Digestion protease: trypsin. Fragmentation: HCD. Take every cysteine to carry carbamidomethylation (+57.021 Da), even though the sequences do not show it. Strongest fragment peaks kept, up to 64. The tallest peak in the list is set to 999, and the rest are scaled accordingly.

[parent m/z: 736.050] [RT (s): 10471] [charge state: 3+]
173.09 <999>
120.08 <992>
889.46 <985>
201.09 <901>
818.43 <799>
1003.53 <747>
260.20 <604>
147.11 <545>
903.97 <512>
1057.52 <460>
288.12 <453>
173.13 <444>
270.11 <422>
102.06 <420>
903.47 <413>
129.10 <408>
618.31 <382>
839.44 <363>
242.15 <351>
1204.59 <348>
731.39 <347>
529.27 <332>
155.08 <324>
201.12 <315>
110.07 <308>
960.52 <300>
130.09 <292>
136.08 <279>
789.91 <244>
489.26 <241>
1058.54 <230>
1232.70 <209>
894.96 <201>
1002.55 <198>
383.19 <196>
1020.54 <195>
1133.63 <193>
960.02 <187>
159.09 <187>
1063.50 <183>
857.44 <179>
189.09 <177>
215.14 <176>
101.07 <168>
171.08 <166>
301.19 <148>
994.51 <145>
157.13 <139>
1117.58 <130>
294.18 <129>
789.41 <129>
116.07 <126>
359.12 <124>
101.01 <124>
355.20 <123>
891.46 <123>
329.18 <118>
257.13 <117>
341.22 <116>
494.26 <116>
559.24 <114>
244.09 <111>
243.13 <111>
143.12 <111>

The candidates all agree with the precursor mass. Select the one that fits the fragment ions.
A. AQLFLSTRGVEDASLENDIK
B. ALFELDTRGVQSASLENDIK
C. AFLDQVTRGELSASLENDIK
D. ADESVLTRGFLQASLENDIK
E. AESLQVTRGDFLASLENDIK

Option E.

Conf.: very high
Assigned peaks: 101.07 (immonium Q); 102.06 (immonium E); 120.08 (immonium F); 129.10 (y1-H2O+); 130.09 (y1-NH3+); 147.11 (y1+); 173.09 (a2+); 173.13 (int. SL-CO); 201.09 (b2+); 201.12 (int. SL); 215.14 (int. LE-CO); 242.15 (int. LQ); 243.13 (int. LE); 244.09 (int. EN); 260.20 (y2+); 270.11 (b3-H2O+); 288.12 (b3+); 329.18 (int. SLQ); 341.22 (int. LQV); 359.12 (int. END); 383.19 (b4-H2O+); 489.26 (y4+); 529.27 (b5+); 618.31 (y5+); 731.39 (y6+); 789.91 (y14++); 818.43 (y7+); 839.44 (y15++); 889.46 (y8+); 894.96 (y16-NH3++); 903.47 (y16++); 903.97 (y16++ iso1); 960.02 (y17++); 960.52 (y17++ iso1); 1002.55 (y9+); 1003.53 (y18++); 1057.52 (b10+); 1204.59 (b11+)